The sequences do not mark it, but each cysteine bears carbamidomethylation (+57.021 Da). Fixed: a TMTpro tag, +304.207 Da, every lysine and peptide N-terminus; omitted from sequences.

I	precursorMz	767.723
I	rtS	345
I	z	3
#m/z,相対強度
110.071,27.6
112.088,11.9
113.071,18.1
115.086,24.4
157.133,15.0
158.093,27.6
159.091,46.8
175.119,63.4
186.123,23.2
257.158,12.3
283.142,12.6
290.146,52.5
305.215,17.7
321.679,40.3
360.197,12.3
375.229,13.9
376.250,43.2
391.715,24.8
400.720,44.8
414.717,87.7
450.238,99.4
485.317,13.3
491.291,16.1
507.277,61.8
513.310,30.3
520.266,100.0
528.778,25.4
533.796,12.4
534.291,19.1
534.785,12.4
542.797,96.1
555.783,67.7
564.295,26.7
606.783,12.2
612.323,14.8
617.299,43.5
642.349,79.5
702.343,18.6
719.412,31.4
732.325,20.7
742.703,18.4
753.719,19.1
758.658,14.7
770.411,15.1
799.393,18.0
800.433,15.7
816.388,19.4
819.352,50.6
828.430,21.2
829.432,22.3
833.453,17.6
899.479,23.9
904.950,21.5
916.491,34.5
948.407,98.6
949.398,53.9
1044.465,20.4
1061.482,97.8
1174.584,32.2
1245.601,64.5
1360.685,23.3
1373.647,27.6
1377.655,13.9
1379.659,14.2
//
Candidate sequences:
1. AHEWAR(cit)AIIESDQEQGR | 90%
PTMs: citrullination on R6; Molecular formula: C92[13C]7H154N28[15N]2O33; Monoisotopic mass: 2300.1470 Da; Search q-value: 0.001; Protein match: Secernin-1 (SCRN1, Q12765); Location: 350-366; Protein's organism: Homo sapiens; Precursor neutral mass: 2300.147 Da
Labelled peaks:
- y1, 175.119
- y3, 360.197
- y5, 617.299
- y6, 732.325
- y7, 819.352
- y8, 948.407
- y9, 1061.482
- y11, 1245.601
- b1, 376.250
- b2, 513.310
- b2++, 257.158
- b3, 642.349
- b3++, 321.679
- b4, 828.430
- b4++, 414.717
- b5++, 450.238
- b6++, 528.778
- b7++, 564.295
- y1-NH3, 158.093
- y9-NH3, 1044.465
- b6-NH3++, 520.266
- b7-NH3++, 555.783
- b8-NH3++, 612.323
- a2, 485.317
- a4, 800.433
- imm(H), 110.071
- imm(R-NH3), 112.088
- imm(W), 159.091
- whole tag, 305.215
- b4 13C, 829.432

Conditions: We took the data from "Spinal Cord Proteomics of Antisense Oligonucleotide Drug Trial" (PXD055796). The sample was taken from Homo sapiens. Conditions of this sample: run type: fraction series; material: spinal cord tissue; extract: high-pH reversed-phase peptide fraction; fraction: 60. Protease for the digest: trypsin. The measurements used Orbitrap Astral as the mass spectrometer and HCD for fragmentation.